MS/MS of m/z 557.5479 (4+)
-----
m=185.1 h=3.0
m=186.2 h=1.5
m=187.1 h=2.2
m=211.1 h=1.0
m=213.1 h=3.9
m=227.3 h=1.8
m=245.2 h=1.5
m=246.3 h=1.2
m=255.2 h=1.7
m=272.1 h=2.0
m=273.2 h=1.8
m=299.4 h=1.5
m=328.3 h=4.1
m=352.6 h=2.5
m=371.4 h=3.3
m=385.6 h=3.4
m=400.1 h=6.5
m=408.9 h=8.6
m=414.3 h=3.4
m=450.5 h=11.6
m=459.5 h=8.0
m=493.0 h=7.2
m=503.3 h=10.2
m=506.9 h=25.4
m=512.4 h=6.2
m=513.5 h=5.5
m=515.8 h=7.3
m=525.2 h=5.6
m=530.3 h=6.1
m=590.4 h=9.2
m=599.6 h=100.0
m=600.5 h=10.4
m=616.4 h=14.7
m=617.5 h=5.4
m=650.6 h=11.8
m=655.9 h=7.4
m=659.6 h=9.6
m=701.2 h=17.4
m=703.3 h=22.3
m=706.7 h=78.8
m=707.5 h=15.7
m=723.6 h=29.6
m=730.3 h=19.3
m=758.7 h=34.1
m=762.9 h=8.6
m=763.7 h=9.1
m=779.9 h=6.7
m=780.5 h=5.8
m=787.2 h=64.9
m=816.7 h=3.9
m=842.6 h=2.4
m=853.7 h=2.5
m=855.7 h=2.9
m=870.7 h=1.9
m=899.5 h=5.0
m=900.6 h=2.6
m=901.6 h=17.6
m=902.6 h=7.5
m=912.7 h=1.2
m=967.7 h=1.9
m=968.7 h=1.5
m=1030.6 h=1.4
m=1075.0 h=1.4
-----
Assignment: RSSSD(cam)LITLPATTPPC(cam)PTKK [speculative]; (cam)-RSSSDLITLPATTPPC(cam)PTKK [speculative]
Annotation (top candidate): b7++ = 408.9, y7++ = 414.3, y14-H2O+++ or y14-NH3+++ = 503.3, b5+ or y11-H2O++ = 590.4, y11++ = 599.6, y5-NH3+ = 616.4, y5-NH3+ 13C = 617.5, b12++ = 650.6, y12++ = 655.9, b13++ = 701.2, b6+ = 703.3, y13++ = 706.7, y6+ = 730.3, y14++ = 762.9, b8-H2O+ = 899.5, b8-H2O+ 13C = 900.6

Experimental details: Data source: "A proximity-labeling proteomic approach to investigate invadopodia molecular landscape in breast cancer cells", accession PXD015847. Taxonomy: Homo sapiens. The sample: strain: MDA-MB-231; material: cells; extract: avidin pulldown of biotinylated proteins. Proteins were cut into peptides with trypsin. Acquired on LTQ Orbitrap Velos. Fragment m/z values are accurate only to about 0.5.